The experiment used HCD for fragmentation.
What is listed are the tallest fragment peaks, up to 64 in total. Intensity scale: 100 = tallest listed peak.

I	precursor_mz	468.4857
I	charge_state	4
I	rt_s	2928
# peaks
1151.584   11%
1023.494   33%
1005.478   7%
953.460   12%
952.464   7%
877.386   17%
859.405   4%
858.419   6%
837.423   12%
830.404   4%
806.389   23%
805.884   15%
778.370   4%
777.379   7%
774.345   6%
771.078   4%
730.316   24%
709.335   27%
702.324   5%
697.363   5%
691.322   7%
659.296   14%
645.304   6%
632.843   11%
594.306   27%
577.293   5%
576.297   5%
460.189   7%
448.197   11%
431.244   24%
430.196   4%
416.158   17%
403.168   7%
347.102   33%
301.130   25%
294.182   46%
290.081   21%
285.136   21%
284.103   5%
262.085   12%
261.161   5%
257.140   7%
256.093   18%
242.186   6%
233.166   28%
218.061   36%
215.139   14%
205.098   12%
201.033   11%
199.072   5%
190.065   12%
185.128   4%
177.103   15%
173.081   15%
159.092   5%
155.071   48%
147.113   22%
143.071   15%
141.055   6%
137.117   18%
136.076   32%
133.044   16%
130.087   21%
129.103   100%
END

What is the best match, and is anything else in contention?
LFGC(cam)ELKADKDYHFK
Chance of being right: 99%
Lower-ranked matches: n/a

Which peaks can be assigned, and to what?
129.10 (y1-H2O) | 130.09 (y1-NH3) | 133.04 (imm. C(cam)) | 136.08 (imm. Y) | 147.11 (y1) | 233.17 (a2) | 261.16 (b2) | 294.18 (y2) | 347.10 (GC(cam)E internal) | 403.17 (C(cam)EL internal) | 416.16 (DYH internal) | 430.20 (ADKD internal) | 431.24 (y3) | 448.20 (YHF internal) | 460.19 (GC(cam)EL internal) | 576.30 (y9 2+) | 594.31 (y4) | 632.84 (y10 2+) | 691.32 (y5-H2O) | 697.36 (y11 2+) | 702.32 (b6-H2O) | 709.34 (y5) | 777.38 (y12 2+) | 805.88 (y13 2+) | 806.39 (y13 2+ iso1) | 837.42 (y6) | 952.46 (y7) | 1005.48 (y8-H2O) | 1023.49 (y8) | 1151.58 (y9)

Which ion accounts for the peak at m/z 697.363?
At m/z 697.363: y11 2+, corresponding to the last 11 residues (ELKADKDYHFK), charge 2+.

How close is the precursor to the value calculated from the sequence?
The error is +2.8 ppm relative to the theoretical m/z of 468.4844.

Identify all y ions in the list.
y1, y2, y3, y4, y5, y6, y7, y8, y9, y10, y11, y12 and y13.